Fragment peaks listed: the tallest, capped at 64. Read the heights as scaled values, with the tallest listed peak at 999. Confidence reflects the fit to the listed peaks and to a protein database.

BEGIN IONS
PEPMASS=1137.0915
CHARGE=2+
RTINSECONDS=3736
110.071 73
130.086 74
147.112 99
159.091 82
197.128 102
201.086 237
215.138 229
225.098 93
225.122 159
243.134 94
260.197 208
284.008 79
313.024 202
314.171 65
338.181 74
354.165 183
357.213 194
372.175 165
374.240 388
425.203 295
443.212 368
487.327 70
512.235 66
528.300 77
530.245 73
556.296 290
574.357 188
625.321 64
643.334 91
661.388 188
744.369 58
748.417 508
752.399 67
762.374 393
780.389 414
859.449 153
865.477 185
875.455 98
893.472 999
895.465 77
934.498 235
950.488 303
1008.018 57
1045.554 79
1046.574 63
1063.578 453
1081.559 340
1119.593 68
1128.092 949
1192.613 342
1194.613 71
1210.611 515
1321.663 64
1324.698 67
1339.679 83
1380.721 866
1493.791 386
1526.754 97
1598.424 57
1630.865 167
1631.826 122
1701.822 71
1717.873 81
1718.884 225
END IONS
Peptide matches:
  ELEAISHLGIEFWSSSLNIK (0.99)
Calculated monoisotopic mass: 2272.1739 Da | Mass error: -2.4 ppm | Intensity explained: 88% | Observed mass: 2272.168 Da | Stretches of unproven order: E1-L2
Peak annotations: y1 147.112, y2 260.197, y3 374.240, y4 487.327, y5 574.357, y6 661.388, y7 748.417, y8 934.498, y9 1081.559, y10 1210.611, y12 1380.721, y13 1493.791, y14 1630.865, y15 1717.873, y15²⁺ 859.449, b2 243.134, b3 372.175, b4 443.212, b5 556.296, b6 643.334, b7 780.389, b8 893.472, b9 950.488, b10 1063.578, b11 1192.613, b12 1339.679, y1-NH3 130.086, y3-NH3 357.213, b2-H2O 225.122, b3-H2O 354.165, b4-H2O 425.203, b6-H2O 625.321, b7-H2O 762.374, b8-H2O 875.455, b10-H2O 1045.554, b12-H2O 1321.663, a2 215.138, a5 528.300, a8 865.477, precursor-H2O²⁺ 1128.092, int EA 201.086, int SH 225.098, int LEA 314.171, int ISH 338.181, H immonium 110.071, W immonium 159.091

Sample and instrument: The origin of the sample is Homo sapiens. The peptides come from proteins digested with trypsin. How were the ions fragmented? By HCD.